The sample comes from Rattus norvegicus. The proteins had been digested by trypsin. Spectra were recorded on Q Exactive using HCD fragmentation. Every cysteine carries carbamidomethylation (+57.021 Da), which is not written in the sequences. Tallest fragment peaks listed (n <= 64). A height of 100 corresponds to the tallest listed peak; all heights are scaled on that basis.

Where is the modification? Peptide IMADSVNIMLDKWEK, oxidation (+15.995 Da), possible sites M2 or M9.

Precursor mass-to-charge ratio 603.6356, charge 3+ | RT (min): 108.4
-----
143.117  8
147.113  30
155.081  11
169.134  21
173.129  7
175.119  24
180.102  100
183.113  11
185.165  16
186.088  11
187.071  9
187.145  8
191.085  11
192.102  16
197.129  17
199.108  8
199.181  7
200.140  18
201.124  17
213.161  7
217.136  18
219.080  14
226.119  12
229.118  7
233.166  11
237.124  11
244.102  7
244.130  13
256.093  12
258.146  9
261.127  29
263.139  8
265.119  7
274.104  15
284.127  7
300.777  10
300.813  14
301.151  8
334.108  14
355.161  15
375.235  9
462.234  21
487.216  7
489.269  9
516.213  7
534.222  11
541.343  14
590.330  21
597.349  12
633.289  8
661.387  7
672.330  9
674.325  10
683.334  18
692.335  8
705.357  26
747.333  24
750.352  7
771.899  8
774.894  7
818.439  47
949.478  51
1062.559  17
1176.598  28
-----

Localization to M2 is in line with b2 at 261.127, y7 at 949.478 and y9 at 1176.598; localization to M9 is not. Result: site M2, IM[+15.9949]ADSVNIMLDKWEK.

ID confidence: 99%
Marked peaks: 147.11 -> y1, 462.23 -> y3, 590.33 -> y4, 705.36 -> y5, 818.44 -> y6, 949.48 -> y7, 1062.56 -> y8, 1176.60 -> y9, 774.89 -> y13(2+), 261.13 -> b2, 534.22 -> b5, 633.29 -> b6, 747.33 -> b7, 674.33 -> b12(2+), 258.15 -> y2-18, 197.13 -> b2-64, 516.21 -> b5-18, 683.33 -> b7-64, 256.09 -> internal-ADS-18, 274.10 -> internal-ADS, 301.15 -> internal-SVN, 334.11 -> internal-M[+15.9949]AD